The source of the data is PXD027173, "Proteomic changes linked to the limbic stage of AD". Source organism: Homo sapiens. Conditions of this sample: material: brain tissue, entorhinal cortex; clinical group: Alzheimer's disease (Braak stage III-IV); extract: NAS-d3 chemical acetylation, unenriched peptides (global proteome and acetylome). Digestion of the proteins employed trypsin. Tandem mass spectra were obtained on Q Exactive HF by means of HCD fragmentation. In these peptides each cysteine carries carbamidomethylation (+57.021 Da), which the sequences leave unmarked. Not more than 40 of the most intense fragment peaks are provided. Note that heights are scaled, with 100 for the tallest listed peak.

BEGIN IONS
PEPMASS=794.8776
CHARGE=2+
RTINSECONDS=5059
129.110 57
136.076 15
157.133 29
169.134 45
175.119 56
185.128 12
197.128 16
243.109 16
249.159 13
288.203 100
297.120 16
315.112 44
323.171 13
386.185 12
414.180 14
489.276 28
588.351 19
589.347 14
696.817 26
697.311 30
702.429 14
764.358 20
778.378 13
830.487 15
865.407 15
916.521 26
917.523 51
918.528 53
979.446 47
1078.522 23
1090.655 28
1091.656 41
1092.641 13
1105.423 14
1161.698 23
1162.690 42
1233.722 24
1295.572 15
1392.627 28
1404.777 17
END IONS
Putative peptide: PVPGCVNTTEMDIR, 99%
Mods: only the fixed ones
Monoisotopic mass: 1587.7385 Da
Error: +1.3 ppm
Backbone bonds with an ion: 8 of 13
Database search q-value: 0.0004
Protein: Regulator of G-protein signaling 6 (RGS6, P49758)
Residues: 205-218
Peak assignments: y_1+ (175.119), y_2+ (288.203), y_6+ (764.358), y_7+ (865.407), y_8+ (979.446), y_9+ (1078.522), y_11+ (1295.572), y_12+ (1392.627), y_12++ (696.817), b_2+ (197.128), a_2+ (169.134), internal PGC (315.112), internal VPGC (414.180)